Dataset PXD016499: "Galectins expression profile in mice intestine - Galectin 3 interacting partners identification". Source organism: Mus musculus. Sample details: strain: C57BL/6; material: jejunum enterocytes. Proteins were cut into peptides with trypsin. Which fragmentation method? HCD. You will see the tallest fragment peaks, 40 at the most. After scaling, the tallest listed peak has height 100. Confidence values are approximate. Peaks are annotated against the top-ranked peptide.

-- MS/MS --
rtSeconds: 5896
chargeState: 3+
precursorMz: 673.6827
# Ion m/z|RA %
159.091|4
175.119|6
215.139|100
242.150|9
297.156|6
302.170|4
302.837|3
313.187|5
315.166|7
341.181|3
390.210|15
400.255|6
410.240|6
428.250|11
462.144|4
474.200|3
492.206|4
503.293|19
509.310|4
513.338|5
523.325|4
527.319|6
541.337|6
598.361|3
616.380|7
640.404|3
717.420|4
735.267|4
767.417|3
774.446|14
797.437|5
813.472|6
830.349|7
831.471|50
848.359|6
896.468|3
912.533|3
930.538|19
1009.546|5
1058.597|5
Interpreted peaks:
* 175.119 = y1 +R
* 390.210 = y4 +GSA
* 503.293 = y5 +I
* 616.380 = y6 +I
* 717.420 = y7 +T
* 774.446 = y8 +G
* 831.471 = y9 +G
* 930.538 = y10 +V
* 1058.597 = y11 +Q
* 462.144 = b3 +WDC[Carbamidomethyl]
* 848.359 = b7
* 598.361 = y6-H2O
* 912.533 = y10-H2O
* 830.349 = b7-H2O
* 242.150 = internal LQ
* 159.091 = imm W
Possible sequences:
- WDC[Carbamidomethyl]VSSILQVGGTIIGSAR	99%
Chemical formula: C87H143N25O28S; Mass error: +0.4 ppm; Share of listed intensity explained: 45%; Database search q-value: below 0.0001; Source protein: ATP-dependent 6-phosphofructokinase, platelet type (Pfkp, Q9WUA3); Residues: 78-96; Neutral mass: 2018.026 Da; Residues whose order the peaks leave open: W1-C3, V4-I7, G16-A18
Probable second peptide in the scan: LGGSLIVAFEGSPV, charge 2, m/z 673.37; its peaks: y2 215.139, y3 302.170, b4 315.166, b5 428.250, b6 541.337, b7 640.404